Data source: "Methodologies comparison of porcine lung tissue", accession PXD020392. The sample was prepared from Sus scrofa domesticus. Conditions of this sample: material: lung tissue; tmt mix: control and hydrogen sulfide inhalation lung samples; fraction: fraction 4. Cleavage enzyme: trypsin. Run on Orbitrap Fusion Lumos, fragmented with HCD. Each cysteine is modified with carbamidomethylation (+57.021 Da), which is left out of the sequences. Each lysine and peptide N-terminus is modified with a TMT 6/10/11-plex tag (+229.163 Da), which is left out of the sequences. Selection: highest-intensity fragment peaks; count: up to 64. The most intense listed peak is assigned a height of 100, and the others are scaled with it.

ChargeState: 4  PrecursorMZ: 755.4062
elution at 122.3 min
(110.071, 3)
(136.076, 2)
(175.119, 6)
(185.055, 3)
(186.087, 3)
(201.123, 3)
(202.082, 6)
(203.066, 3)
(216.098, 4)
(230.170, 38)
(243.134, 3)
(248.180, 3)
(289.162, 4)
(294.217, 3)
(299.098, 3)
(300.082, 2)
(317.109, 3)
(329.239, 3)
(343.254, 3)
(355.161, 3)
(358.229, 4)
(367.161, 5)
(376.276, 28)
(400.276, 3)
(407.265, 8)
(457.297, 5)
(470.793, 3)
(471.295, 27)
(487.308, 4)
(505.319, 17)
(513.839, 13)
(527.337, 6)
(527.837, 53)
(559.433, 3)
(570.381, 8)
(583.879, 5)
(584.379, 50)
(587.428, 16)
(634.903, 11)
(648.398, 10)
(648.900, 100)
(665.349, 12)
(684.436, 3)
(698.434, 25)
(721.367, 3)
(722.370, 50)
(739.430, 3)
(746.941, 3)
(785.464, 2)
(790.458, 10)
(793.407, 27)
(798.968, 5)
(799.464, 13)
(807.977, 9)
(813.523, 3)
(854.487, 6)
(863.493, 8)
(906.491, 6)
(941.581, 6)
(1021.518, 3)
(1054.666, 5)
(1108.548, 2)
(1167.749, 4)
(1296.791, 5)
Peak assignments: int. DS-H2O 185.055; int. AN 186.087; int. NS 202.082; int. DS 203.066; int. SQ 216.098; cleaved tag 230.170; int. LE 243.134; b1++ 294.217; int. NSD-H2O 299.098; int. NSD 317.109; int. PEQ 355.161; y1+ 376.276; b3++ 407.265; b4++ 471.295; y2-H2O+ 487.308; y2+ 505.319; b5++ 527.837; a1+ 559.433; b6++ 584.379; b1+ 587.428; b7++ 648.900; y3+ 665.349; b8++ 698.434; y4+ 722.370; b9-H2O++ 746.941; b10-H2O++ 790.458; y5+ 793.407; b10++ 799.464; b3+ 813.523; b11-H2O++ 854.487; b11++ 863.493; y6+ 906.491; b4+ 941.581; y7+ 1021.518; b5+ 1054.666; y8+ 1108.548; b6+ 1167.749; b7+ 1296.791
Peptide call: KPEQLLEVDSQANSDLAGCEK (prob. 99%)
Monoisotopic mass: 3017.5948 Da
Mass error: +0.3 ppm
Bonds covered: 17 of 20
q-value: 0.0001
Observed mass: 3017.596 Da
Order taken from the database: P2-E3, D9-S10, A12-N13